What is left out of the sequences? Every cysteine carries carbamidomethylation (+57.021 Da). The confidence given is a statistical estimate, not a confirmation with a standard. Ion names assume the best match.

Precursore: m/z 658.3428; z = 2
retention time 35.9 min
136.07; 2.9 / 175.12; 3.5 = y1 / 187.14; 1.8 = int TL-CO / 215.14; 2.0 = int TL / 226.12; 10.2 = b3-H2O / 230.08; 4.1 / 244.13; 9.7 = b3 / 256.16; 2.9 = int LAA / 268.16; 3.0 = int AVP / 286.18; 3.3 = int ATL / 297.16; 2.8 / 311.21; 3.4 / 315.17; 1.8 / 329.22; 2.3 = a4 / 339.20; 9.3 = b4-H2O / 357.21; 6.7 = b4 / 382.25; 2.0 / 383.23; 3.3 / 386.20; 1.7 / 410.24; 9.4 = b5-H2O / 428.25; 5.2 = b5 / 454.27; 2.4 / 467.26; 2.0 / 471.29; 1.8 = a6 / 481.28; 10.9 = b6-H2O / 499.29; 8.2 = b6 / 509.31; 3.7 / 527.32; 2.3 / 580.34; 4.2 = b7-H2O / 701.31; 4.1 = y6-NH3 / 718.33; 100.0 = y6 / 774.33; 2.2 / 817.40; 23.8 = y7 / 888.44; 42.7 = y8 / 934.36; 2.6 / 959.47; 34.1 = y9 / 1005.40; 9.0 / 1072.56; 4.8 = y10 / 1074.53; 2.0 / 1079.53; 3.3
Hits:
#1 AATLAAVPSQACR	confident
Modifications: only the fixed ones | Molecular formula: C54H94N18O18S | Error: -0.3 ppm | Intensity explained: 86% | Cleavages seen: 6 of 12 | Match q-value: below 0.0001 | Source protein: Uncharacterized protein (TGME49_235340, S8EWI7) | Residues: 75-87 | Taxon: Toxoplasma gondii | Measured neutral mass: 1314.671 Da

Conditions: Sample from Toxoplasma gondii ME49. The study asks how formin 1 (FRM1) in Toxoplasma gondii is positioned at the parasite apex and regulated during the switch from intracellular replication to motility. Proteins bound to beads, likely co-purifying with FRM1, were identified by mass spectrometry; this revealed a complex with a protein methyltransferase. Conditions of this sample: strain: ME49; extract: in-gel tryptic digest. Protease: trypsin. Instrument | Orbitrap Eclipse.